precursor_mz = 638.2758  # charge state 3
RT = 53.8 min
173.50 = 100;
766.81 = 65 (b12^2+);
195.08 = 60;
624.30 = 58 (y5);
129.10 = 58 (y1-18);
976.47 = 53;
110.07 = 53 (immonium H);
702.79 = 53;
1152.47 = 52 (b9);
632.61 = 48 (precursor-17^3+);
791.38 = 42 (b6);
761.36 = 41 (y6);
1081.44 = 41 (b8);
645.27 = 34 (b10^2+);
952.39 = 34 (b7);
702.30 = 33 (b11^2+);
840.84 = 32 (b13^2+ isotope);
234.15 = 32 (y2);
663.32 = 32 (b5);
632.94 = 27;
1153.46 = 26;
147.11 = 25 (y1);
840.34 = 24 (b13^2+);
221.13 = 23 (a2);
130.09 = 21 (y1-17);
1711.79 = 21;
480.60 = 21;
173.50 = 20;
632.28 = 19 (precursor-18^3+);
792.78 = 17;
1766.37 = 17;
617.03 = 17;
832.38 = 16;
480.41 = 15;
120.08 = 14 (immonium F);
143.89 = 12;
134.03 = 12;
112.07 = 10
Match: TFREEQC[Carboxymethyl]EAHNEFSK
Certainty: 0.99
PTMs: carboxymethylation on C7
Monoisotopic mass: 1911.8057 Da
Intensity explained: 61%
Backbone bonds with an ion: 10 of 14
Organism: Homo sapiens

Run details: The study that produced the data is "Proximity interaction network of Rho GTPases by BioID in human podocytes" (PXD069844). The sample was sourced from Homo sapiens. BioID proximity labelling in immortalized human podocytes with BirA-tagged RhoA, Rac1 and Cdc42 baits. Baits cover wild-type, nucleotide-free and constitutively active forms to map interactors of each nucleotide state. Experimental condition: material: immortalized podocytes, streptavidin pulldown. The enzyme used for digestion was trypsin. These spectra were measured on Orbitrap Fusion.